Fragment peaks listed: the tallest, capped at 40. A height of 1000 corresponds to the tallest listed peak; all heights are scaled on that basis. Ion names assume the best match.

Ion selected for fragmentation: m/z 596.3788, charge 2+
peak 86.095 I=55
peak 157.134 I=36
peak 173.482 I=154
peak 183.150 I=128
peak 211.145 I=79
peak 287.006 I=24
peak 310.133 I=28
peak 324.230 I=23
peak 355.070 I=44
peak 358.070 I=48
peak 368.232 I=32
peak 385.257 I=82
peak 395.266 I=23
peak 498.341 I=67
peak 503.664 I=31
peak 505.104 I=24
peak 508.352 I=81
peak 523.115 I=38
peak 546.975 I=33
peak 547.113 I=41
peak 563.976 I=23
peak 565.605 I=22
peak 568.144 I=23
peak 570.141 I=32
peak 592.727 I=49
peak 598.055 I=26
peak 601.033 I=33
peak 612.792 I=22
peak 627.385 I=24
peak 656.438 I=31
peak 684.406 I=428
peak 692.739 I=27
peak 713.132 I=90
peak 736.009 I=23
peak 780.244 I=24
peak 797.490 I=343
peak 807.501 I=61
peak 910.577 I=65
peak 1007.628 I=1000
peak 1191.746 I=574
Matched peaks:
1007.628,y9
1191.746,precursor
684.406,y6
797.490,y7
183.150,internal LP-CO
385.257,y3
508.352,b5
211.145,internal LP
498.341,y4
910.577,y8
807.501,b8
86.095,immonium L/I
157.134,a2
368.232,y3-NH3
627.385,y5
324.230,internal LPL
395.266,b4
Putative peptide: ALPLLGELPRL 0.99
Modified residues: none
Chemical formula: C56H98N14O14
Error: +3.6 ppm
Species: Homo sapiens
Order not shown by the fragments: A1-L2, P9-L11

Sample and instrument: The origin of the sample is Homo sapiens. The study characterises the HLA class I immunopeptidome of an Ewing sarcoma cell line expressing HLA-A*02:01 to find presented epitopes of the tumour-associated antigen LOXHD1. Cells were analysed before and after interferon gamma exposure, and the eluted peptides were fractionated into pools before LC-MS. Conditions of this sample: run type: fraction series; strain: SK-N-MC expressing HLA-A*02:01; material: cells; health: Ewing sarcoma; treatment: untreated; extract: HLA class I peptides (bb7.2 immunoprecipitation); fraction: 9. No enzymatic digestion preceded the measurement of these peptides. Source instrument: Orbitrap Fusion.